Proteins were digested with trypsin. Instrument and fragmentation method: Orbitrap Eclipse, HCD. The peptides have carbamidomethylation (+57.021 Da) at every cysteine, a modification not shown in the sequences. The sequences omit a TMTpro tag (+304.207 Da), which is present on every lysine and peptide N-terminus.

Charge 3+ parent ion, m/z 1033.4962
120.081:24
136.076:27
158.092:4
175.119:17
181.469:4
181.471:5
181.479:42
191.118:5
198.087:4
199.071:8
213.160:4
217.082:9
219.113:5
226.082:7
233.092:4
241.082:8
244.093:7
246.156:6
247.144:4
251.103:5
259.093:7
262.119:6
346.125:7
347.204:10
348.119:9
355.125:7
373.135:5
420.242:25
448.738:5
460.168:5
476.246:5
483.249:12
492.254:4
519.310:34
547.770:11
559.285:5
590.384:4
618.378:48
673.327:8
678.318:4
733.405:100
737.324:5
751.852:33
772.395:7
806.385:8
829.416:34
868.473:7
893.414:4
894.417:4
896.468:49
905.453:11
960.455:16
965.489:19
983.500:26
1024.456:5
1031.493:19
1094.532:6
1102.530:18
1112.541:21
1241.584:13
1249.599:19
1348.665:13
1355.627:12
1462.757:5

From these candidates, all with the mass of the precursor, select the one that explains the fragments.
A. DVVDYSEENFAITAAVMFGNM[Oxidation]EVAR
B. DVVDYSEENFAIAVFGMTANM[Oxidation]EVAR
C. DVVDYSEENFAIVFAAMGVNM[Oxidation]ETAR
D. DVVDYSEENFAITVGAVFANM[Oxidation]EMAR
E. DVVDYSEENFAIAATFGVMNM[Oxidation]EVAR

C. The number of matched b and y ions is 11 for A, 12 for B, 16 for C, 11 for D and 11 for E.

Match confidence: 0.98
Identified fragments: 733.405 [b4]; 896.468 [b5]; 618.378 [b3]; 519.310 [b2]; 829.416 [y8-CH4SO]; 136.076 [Imm-Y]; 983.500 [b6]; 420.242 [b1]; 120.081 [Imm-F]; 1112.541 [b7]; 965.489 [b6-H2O]; 1249.599 [y12-CH4SO]; 1031.493 [y10-CH4SO]; 1102.530 [y11-CH4SO]; 175.119 [y1]; 960.455 [y9-CH4SO]; 1348.665 [y13-CH4SO]; 1241.584 [b8]; 1355.627 [b9]; 347.204 [y3]; 217.082 [int. SE]; 673.327 [y6-CH4SO]; 199.071 [int. SE-H2O]; 241.082 [int. EE-H2O]; 226.082 [int. EN-H2O]; 259.093 [int. EE]; 346.125 [int. SEE]; 868.473 [a5]; 772.395 [y7-CH4SO]; 244.093 [int. EN]; 355.125 [int. EEN-H2O]; 1094.532 [b7-H2O]; 246.156 [y2]; 262.119 [int. NF]; 251.103 [int. YS]; 460.168 [int. SEEN]; 476.246 [y4]; 737.324 [y6]; 1024.456 [y9]; 219.113 [int. FA]; 373.135 [int. EEN]; 191.118 [int. FA-CO]; 559.285 [y5-CH4SO]; 233.092 [int. YS-H2O]; 894.417 [y8 13C]; 158.092 [y1-NH3]; 213.160 [int. IV]; 893.414 [y8]; 247.144 [int. VF]; 590.384 [a3]